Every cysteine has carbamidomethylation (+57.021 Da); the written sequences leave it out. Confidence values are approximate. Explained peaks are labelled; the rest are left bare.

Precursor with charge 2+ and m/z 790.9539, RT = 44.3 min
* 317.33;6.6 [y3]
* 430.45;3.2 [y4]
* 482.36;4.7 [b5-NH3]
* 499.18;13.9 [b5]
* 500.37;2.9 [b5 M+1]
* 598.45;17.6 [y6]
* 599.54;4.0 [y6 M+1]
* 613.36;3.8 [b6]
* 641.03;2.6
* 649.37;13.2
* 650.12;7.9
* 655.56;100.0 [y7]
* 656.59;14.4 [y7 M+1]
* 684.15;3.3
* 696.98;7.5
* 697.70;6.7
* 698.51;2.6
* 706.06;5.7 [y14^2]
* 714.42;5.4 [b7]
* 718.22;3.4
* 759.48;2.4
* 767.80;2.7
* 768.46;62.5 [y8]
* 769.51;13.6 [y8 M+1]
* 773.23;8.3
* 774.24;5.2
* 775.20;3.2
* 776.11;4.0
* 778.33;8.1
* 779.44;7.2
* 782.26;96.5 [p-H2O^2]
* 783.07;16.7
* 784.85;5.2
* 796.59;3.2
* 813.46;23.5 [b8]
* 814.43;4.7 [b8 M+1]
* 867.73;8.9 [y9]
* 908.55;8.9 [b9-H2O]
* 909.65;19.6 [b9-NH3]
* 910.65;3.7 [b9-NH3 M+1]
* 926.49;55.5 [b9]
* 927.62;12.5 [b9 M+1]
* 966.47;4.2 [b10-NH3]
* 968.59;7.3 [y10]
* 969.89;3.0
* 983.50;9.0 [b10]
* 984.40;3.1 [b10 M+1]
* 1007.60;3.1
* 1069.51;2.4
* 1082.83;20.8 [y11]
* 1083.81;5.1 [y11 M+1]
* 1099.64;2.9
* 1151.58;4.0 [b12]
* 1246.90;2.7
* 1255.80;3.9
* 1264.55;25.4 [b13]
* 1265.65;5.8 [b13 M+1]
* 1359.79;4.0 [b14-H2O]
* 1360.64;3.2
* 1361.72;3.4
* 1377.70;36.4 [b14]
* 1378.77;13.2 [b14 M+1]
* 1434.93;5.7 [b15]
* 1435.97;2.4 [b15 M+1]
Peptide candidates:
#1 AVDNVNTVIGPALIGK: 0.99
Modifications: none; Precursor error: -0.1 ppm; Share of listed intensity explained: 82%; Observed mass: 1579.893 Da; Residues the ladder does not order: A1-V2, D3-V5, P11-A12

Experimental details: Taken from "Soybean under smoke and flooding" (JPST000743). Recorded for this sample: organism: Glycine max. The peptides result from digestion with trypsin. MS instrument: LTQ Orbitrap. Low-resolution MS/MS; allow 0.5 m/z on fragment masses.